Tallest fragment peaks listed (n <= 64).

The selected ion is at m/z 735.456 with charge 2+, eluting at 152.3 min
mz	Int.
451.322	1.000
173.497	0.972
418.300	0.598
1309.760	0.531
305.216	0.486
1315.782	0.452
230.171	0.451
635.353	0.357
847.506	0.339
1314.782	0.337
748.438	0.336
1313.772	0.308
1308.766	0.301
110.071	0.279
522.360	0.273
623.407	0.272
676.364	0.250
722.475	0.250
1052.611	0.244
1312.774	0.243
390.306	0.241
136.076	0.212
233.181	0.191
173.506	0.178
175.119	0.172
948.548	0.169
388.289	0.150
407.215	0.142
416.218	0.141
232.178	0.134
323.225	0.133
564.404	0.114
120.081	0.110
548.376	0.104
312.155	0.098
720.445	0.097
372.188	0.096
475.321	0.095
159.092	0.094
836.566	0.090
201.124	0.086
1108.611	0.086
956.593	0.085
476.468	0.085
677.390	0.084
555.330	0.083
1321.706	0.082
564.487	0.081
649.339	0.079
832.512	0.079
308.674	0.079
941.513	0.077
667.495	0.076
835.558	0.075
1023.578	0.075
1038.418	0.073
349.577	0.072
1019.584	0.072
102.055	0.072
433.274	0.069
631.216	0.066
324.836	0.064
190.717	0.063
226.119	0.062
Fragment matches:
  305.216 tag ion
  390.306 a1
  418.300 b1
  451.322 y1
  475.321 b2
  522.360 y2
  623.407 y3
  635.353 b3
  720.445 a4
  722.475 y4
  748.438 b4
  835.558 y5
  847.506 b5
  948.548 b6
  1019.584 b7
  1052.611 y7
Best candidate: (+304.21)-IGC(+57.02)IVTAK(+304.21) (99%)
Modified residues: a TMTpro tag on the N-terminus, carbamidomethylation on C3 and a TMTpro tag on K8
Molecular formula: C53[13C]14H118N12[15N]4O17S
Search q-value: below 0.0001
From protein: Aminoacyl tRNA synthase complex-interacting multifunctional protein 1 (Aimp1, P31230)
Protein's organism: Mus musculus
Order not fixed by the main ion series: none

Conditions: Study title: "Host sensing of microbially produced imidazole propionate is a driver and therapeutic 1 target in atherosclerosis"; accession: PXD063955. The analysed material came from Mus musculus. The protease here was trypsin. MS instrument: Orbitrap Fusion | fragmentation: HCD.